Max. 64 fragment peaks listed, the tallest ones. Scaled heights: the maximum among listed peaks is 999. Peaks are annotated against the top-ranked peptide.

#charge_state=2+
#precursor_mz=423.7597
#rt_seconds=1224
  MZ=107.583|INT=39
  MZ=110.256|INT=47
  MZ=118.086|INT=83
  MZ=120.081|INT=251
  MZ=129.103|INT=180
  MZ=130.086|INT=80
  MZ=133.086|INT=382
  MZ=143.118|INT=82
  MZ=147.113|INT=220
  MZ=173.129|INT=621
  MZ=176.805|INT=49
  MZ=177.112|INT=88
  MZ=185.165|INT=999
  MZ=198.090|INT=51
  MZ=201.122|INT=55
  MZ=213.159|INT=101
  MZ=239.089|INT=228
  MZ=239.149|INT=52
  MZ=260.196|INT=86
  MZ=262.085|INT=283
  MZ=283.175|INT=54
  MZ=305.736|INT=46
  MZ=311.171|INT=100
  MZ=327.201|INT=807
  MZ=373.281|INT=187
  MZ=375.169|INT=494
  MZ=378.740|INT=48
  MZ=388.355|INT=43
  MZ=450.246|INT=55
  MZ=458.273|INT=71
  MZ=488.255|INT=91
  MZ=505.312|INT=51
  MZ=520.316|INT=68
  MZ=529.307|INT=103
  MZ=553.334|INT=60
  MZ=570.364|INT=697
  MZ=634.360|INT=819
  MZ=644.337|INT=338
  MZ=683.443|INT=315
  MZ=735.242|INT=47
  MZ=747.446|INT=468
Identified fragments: 147.113 is y1 +K, 260.196 is y2 +L, 373.281 is y3 +L, 520.316 is y4 +M[Oxidation], 634.360 is y5 +N, 747.446 is y6 +I, 213.159 is b2 +VI, 327.201 is b3 +N, 129.103 is y1-H2O, 130.086 is y1-NH3, 570.364 is y5-CH4SO, 683.443 is y6-CH4SO, 185.165 is a2, 262.085 is internal NM[Oxidation], 375.169 is internal INM[Oxidation], 488.255 is internal INM[Oxidation]L
Top hit: VINM[Oxidation]LLK (0.99)
Formula: C38H71N9O10S; Calculated mass: 845.5045 Da; Error: +0.5 ppm; Matched intensity: 66%; Bond coverage: 6 of 6; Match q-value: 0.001; Species: Clostridioides difficile

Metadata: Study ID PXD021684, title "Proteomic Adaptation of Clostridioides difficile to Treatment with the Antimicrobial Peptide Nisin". This sample is of Clostridioides difficile 630 origin. Recorded for this sample: strain: 630Δerm; genotype: wild type; material: cells; medium: brain heart infusion; treatment: none (control, before nisin); time: 0 min; extract: membrane fraction; method: Q Exactive, top10 DDA. Protease: trypsin. How were the ions fragmented? By HCD.